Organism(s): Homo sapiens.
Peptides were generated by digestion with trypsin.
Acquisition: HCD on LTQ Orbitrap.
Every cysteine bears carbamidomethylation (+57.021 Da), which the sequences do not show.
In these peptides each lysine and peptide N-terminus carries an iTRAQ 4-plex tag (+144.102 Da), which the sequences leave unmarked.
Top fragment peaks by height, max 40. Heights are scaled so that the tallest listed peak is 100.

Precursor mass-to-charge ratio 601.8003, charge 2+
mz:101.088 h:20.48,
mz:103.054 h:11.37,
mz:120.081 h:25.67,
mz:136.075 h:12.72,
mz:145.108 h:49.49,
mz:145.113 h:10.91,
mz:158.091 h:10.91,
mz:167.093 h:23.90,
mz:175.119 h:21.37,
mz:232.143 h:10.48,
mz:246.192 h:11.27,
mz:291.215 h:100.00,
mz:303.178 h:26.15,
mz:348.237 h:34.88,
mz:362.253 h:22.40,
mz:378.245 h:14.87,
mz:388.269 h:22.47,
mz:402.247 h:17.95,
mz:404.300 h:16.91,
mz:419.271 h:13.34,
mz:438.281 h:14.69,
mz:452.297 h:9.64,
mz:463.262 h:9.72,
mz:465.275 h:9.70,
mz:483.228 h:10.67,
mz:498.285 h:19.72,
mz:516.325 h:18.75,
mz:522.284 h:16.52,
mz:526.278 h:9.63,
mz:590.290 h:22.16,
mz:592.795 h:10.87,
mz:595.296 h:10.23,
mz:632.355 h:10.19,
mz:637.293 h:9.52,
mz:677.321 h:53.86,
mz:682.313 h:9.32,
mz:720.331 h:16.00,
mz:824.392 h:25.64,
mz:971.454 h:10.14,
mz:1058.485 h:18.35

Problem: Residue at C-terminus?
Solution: Arginine (R)

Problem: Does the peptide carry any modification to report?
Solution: No, nothing to report.

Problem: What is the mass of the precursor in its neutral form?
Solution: The value is 1201.586 Da, the product of (m/z − 1.00728) and 2.

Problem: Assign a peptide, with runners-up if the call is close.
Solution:
1. SFFSGTQER [almost certain]

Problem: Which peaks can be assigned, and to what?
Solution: immonium F = 120.081, cleaved tag = 145.108, y1-NH3 = 158.091, y1 = 175.119, b1 = 232.143, a3 = 498.285, b3 = 526.278, y5 = 590.290, precursor-H2O^2 = 592.795, b4-H2O = 595.296, y6 = 677.321, y7 = 824.392, y8 = 971.454

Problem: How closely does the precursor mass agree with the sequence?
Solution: The m/z calculates to 601.7997, so the error is +0.9 ppm.

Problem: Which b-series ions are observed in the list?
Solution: b1 and b3.

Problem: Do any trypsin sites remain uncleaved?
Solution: Zero missed sites.

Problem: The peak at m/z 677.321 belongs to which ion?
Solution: The peak at m/z 677.321 is y6: the last 6 residues (SGTQER), charge 1+.